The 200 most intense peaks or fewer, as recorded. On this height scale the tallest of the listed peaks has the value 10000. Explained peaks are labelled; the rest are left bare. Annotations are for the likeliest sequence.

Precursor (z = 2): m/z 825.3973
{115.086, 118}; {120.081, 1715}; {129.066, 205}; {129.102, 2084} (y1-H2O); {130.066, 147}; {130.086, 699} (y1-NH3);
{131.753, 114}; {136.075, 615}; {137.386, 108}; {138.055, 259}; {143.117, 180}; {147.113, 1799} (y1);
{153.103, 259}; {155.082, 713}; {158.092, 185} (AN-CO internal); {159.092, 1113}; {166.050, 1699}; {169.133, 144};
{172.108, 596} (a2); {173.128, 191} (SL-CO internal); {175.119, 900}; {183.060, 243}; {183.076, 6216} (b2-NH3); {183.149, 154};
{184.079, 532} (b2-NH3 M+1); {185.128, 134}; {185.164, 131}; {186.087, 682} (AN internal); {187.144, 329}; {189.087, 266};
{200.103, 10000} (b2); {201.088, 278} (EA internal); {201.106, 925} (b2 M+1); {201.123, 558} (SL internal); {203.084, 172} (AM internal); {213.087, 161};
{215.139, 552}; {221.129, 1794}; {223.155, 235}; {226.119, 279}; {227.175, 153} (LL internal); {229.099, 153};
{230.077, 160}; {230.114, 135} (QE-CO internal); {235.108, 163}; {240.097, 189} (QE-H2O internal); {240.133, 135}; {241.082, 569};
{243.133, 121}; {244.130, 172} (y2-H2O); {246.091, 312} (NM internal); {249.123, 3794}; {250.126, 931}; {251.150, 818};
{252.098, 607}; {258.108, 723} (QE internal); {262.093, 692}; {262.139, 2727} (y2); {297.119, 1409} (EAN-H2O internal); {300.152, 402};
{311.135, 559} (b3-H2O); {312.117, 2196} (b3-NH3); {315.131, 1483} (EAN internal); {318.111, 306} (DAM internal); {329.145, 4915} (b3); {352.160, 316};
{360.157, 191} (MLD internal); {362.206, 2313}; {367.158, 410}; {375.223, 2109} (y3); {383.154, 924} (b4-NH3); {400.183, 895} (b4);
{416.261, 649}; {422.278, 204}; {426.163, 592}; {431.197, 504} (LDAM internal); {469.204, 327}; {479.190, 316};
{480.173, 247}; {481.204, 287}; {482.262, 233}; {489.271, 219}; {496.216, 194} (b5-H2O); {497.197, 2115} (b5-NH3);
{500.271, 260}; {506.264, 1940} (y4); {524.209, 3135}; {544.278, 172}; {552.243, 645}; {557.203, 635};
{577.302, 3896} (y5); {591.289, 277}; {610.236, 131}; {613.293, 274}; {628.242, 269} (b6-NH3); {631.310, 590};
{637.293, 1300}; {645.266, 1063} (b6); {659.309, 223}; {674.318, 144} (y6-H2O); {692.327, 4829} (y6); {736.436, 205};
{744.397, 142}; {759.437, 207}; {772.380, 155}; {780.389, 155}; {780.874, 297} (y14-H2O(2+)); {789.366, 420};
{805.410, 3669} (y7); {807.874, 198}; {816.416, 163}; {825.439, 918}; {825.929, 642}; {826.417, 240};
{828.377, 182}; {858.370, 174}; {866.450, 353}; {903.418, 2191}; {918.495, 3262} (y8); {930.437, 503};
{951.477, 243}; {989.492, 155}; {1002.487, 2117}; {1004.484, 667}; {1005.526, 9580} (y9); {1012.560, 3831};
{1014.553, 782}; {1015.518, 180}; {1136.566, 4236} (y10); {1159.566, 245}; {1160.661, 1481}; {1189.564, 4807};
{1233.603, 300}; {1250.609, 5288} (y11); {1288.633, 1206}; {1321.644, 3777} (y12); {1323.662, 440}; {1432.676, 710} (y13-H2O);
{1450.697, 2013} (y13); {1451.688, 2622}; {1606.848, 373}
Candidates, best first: {"AQEANMSLLDAMLDK": "confident"}
Mods: none
Calculated monoisotopic mass: 1648.7800 Da
Error: +0.0 ppm
Matched intensity: 60%
Bond coverage: 13 of 14
Residues whose order the peaks leave open: A1-Q2

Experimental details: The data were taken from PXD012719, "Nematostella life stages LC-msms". Derived from Nematostella vectensis. Digestion was done with trypsin. The mass spectrometer used for acquisition was Q Exactive. Multiply charged fragments may be listed at their singly charged m/z, since the data were charge-deconvoluted.